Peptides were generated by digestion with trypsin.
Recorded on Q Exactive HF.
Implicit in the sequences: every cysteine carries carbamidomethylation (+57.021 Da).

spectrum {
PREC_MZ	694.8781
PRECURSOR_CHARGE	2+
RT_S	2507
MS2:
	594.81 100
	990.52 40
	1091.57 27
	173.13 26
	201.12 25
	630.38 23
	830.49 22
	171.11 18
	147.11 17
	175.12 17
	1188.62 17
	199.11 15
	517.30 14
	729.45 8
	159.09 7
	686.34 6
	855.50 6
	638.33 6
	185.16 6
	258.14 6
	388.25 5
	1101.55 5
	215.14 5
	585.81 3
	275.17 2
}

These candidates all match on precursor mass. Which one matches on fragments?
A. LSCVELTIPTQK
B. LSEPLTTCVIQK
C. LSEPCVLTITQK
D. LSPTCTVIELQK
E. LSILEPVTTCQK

Result: D, LSPTCTVIELQK. A count of matched b and y ions gives 6 for A, 7 for B, 6 for C, 13 for D and 6 for E.

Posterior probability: 99%
Marked peaks: 147.11 is y1, 275.17 is y2, 388.25 is y3, 517.30 is y4, 630.38 is y5, 729.45 is y6, 830.49 is y7, 990.52 is y8, 1091.57 is y9, 1188.62 is y10, 594.81 is y10^2, 638.33 is y11^2, 201.12 is b2, 258.14 is y2-NH3, 585.81 is y10-H2O^2, 173.13 is a2, 171.11 is internal PT-CO, 199.11 is internal PT